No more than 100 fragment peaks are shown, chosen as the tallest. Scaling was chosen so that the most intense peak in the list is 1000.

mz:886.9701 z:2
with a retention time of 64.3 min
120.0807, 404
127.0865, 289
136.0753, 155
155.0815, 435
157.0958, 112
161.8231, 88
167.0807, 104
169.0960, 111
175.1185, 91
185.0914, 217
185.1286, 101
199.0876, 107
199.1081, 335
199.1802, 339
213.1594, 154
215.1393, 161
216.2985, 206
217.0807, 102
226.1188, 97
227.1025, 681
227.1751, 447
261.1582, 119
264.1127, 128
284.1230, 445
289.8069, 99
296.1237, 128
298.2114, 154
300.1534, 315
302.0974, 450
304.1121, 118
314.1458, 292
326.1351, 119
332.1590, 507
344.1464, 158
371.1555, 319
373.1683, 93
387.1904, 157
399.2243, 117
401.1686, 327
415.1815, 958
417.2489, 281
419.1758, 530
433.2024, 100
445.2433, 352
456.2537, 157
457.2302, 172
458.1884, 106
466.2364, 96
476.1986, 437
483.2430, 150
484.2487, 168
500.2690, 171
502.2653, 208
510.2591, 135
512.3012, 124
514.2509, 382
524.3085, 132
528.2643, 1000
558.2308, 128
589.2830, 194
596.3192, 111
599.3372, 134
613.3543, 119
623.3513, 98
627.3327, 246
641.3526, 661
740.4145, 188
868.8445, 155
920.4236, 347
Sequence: ILIDDAIVPSFLGPESS [fairly high, 85%] / something unlisted [very low, 15%]
Formula: C81H129N17O27
Share of listed intensity explained: 48%
Bond coverage: 6 of 16
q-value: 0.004
Observed mass: 1771.926 Da
Specificity: one end was not made by the enzyme
Order taken from the database: I3-A6, I7-V8, P9-F11, P14-S17
Peaks accounted for:
  419.1758 y4
  476.1986 y5
  589.2830 y6
  920.4236 y9
  227.1751 b2
  641.3526 b6
  304.1121 y3-H2O
  401.1686 y4-H2O
  458.1884 y5-H2O
  199.1802 a2
  613.3543 a6
  284.1230 int GPE
  300.1534 int DAI
  302.0974 int DDA
  332.1590 int PSF
  344.1464 int IDD
  371.1555 int GPES
  399.2243 int DAIV
  415.1815 int IDDA
  445.2433 int PSFL
  457.2302 int LIDD
  502.2653 int PSFLG
  120.0807 imm(F)

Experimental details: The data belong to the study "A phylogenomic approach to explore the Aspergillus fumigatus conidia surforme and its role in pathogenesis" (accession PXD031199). Recorded for this sample: material: conidial surface peptides (trypsin shaving); medium: potato dextrose agar. Cleavage enzyme: trypsin. The instrument in this experiment was Q Exactive HF.